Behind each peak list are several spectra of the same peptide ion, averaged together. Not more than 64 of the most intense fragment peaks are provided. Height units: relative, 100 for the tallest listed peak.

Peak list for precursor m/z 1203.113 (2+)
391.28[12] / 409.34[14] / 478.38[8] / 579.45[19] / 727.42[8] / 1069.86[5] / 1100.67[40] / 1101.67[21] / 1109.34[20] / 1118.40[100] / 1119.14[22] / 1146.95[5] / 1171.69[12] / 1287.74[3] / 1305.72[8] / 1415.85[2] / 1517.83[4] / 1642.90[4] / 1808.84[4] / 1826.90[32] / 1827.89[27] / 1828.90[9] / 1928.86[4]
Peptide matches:
1. LGPPLTPSGGGGGGEAPGLDLEVETK - 0.90
Modifications: none
Monoisotopic mass: 2404.2122 Da
Matched intensity: 82%
What each peak is: {"478.38": "b5", "579.45": "b6", "727.42": "y15-H2O^2", "1069.86": "y23^2", "1100.67": "y10", "1101.67": "y10 isotope", "1109.34": "y24-H2O^2", "1118.40": "y24^2", "1146.95": "y25^2", "1171.69": "y11", "1287.74": "b16-H2O", "1305.72": "b16", "1642.90": "y18", "1808.84": "y20-H2O", "1826.90": "y20", "1827.89": "y20 isotope"}

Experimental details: Species: Zea mays. Fragment ions were generated by HCD. Fragment masses are of low resolution, good to about 0.5 m/z.